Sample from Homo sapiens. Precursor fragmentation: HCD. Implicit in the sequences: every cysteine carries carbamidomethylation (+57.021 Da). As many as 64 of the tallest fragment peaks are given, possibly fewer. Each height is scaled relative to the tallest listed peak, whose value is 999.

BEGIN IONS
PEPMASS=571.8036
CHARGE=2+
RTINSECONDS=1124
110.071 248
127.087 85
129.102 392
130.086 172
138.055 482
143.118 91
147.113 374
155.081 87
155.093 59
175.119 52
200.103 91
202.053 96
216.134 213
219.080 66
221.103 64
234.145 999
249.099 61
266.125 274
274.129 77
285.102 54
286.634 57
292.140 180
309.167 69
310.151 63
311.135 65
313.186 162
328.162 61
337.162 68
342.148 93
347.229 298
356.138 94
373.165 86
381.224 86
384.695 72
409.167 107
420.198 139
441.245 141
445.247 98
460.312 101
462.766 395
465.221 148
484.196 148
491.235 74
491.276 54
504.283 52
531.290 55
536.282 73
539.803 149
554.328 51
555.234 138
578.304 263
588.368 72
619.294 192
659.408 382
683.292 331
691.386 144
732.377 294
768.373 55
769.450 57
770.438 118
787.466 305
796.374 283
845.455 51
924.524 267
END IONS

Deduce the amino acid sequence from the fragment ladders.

Precursor neutral mass is 1141.593 Da (m/z 571.8036, charge state 2+).

Series: y; read from: C-terminus; start: water plus a proton (19.018):
y1 147.113: +128.095 = K
y2 234.145: +87.032 = S
y3 347.229: +113.084 = L/I
y4 460.312: +113.083 = L/I
y5 588.368: +128.056 = Q
y6 659.408: +71.040 = A
y7 787.466: +128.058 = Q
y8 924.524: +137.058 = H
What remains between the final y ion and the whole peptide (MH+)? 218.08 = a gap that could be A + M(+15.99), or M + S

b series read N-terminus first; origin at a proton (1.007):
b2 219.080: +218.073 = a gap that could be A + M(+15.99), or M + S
b3 356.138: +137.058 = H
b4 484.196: +128.058 = Q
b5 555.234: +71.038 = A
b6 683.292: +128.058 = Q
b7 796.374: +113.082 = L/I
Taking water and the last b ion from MH+ leaves 328.22 = a gap, not read here

That gives [218.073]HQAQLLSK; these steps do not settle the rest. L is written for L/I.

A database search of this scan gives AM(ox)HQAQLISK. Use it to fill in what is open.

218.073 = AM(ox) (calculated 218.073)
Peptide mass: 1141.591 Da (calculated).

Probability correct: 99%
What each peak is:
110.071,imm(H)
129.102,y(1)-H2O
130.086,y(1)-NH3
147.113,y(1)
155.081,b(2)-CH4SO
200.103,int QA
216.134,y(2)-H2O
219.080,b(2)
234.145,y(2)
266.125,int HQ
285.102,int M(ox)H
292.140,b(3)-CH4SO
313.186,int AQL
328.162,int QAQ
337.162,int HQA
342.148,b(6)++
347.229,y(3)
356.138,b(3)
420.198,b(4)-CH4SO
441.245,int QAQL
460.312,y(4)
462.766,y(8)++
465.221,int HQAQ
484.196,b(4)
491.235,b(5)-CH4SO
504.283,y(9)-CH4SO++
536.282,y(9)++
539.803,parent-CH4SO++
555.234,b(5)
588.368,y(5)
619.294,b(6)-CH4SO
659.408,y(6)
683.292,b(6)
732.377,b(7)-CH4SO
769.450,y(7)-H2O
770.438,y(7)-NH3
787.466,y(7)
796.374,b(7)
924.524,y(8)